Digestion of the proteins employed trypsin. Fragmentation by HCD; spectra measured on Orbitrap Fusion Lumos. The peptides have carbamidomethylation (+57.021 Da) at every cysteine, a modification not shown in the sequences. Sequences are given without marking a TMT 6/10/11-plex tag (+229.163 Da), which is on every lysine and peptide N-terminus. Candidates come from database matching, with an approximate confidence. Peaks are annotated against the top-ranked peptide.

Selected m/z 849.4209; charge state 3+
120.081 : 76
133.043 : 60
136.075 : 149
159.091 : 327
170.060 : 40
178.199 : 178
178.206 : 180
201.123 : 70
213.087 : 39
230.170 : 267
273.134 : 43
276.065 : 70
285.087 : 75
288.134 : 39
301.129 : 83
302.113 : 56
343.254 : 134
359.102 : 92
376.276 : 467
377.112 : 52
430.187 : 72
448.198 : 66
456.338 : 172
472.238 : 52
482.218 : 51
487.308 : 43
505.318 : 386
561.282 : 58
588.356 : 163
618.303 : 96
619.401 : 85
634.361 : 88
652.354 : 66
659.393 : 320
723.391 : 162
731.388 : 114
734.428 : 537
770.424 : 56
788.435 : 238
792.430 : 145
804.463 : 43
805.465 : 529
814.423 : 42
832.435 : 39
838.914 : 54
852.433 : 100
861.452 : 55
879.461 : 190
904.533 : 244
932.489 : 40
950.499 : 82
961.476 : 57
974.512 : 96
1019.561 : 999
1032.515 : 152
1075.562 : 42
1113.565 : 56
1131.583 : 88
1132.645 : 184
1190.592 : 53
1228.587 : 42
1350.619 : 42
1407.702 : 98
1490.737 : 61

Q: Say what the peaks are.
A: {"imm(C(cam))": 133.043, "imm(Y)": 136.075, "imm(W)": 159.091, "cleaved tag": 230.170, "internal-CD": 276.065, "internal-TW": 288.134, "b1": 343.254, "internal-CDT-H2O": 359.102, "y1": 376.276, "internal-CDT": 377.112, "b2": 456.338, "y2-H2O": 487.308, "y2": 505.318, "y7-H2O^2": 561.282, "y3-CH4SO": 588.356, "b3": 619.401, "y3": 652.354, "y4-CH4SO": 659.393, "y4": 723.391, "b4": 734.428, "y5-CH4SO": 788.435, "b5": 805.465, "y5": 852.433, "b6": 904.533, "y6-CH4SO": 974.512, "b7": 1019.561, "y7-CH4SO": 1075.562, "b8": 1132.645, "y8-CH4SO": 1190.592, "y9-CH4SO": 1350.619, "b10": 1407.702, "b11-H2O": 1490.737}

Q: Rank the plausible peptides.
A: LIYDAVDICDTWEAM[+15.9949]EK
ID confidence: 0.99

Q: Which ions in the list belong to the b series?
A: b1, b2, b3, b4, b5, b6, b7, b8 and b10.

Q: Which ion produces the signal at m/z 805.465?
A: m/z 805.465 is labelled b5, which refers to the first 5 residues (LIYDA), charge 1+.

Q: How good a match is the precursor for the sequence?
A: From the calculated m/z, 849.4235, an error of -3.0 ppm follows.

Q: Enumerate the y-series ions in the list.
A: y1, y2, y3, y4 and y5.